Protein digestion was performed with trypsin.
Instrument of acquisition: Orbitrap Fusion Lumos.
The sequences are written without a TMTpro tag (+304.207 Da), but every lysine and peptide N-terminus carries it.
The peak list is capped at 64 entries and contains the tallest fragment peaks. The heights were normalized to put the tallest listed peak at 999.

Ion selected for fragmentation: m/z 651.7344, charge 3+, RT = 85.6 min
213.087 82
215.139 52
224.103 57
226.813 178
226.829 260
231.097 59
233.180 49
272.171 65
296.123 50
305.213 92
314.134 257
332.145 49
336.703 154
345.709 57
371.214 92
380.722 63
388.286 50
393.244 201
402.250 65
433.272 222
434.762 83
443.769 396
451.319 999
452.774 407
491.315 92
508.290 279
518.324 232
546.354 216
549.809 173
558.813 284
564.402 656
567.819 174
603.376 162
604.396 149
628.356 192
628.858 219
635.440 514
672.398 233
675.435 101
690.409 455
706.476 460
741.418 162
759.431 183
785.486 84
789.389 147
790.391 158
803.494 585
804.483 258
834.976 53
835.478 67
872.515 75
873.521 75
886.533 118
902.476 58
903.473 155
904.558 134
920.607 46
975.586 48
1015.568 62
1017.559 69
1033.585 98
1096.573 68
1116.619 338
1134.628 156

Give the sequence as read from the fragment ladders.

Precursor neutral mass is 1952.181 Da (m/z 651.7344, charge state 3+).

Reading the y ions from the C-terminus, with water plus a proton (19.018) as the start:
y1 451.319: +432.301 = K(+304.21)
y2 564.402: +113.083 = L/I
y3 635.440: +71.038 = A
y4 706.476: +71.036 = A
y6 920.607: +214.131 = a gap consistent with L/I + T
From the last y ion to the intact peptide (MH+): 1032.58 = an open gap

b series from the N-terminal end, starting value H+ (1.007):
b1 433.272: +432.265 = Q with the terminal +304.21
b2 546.354: +113.082 = L/I
b3 603.376: +57.022 = G
b4 690.409: +87.033 = S
b5 803.494: +113.085 = L/I
b7 1033.585: +230.091 = a gap consistent with E + T, or M + V
b8 1134.628: +101.043 = T

The complement of y 706.476 lies 113.09 from b 1134.628: L/I

These singly charged ions give only part of the sequence: QLGSL[230.091]TLAALK. I and L are not distinguished.

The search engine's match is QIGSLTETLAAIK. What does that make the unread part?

230.091 Da is TE, whose residues add up to 230.090.
Total: 1952.180 Da calculated, 1952.181 Da from the precursor.

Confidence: firm
Fragment assignments: 213.087: int(TE-H2O) | 215.139: int(LT) | 231.097: int(TE) | 305.213: cleaved tag | 314.134: int(TET-H2O) | 332.145: int(TET) | 433.272: b_1 | 451.319: y_1 | 546.354: b_2 | 564.402: y_2 | 603.376: b_3 | 635.440: y_3 | 672.398: b_4-H2O | 690.409: b_4 | 706.476: y_4 | 785.486: b_5-H2O | 803.494: b_5 | 886.533: b_6-H2O | 920.607: y_6 | 1015.568: b_7-H2O | 1033.585: b_7 | 1116.619: b_8-H2O | 1134.628: b_8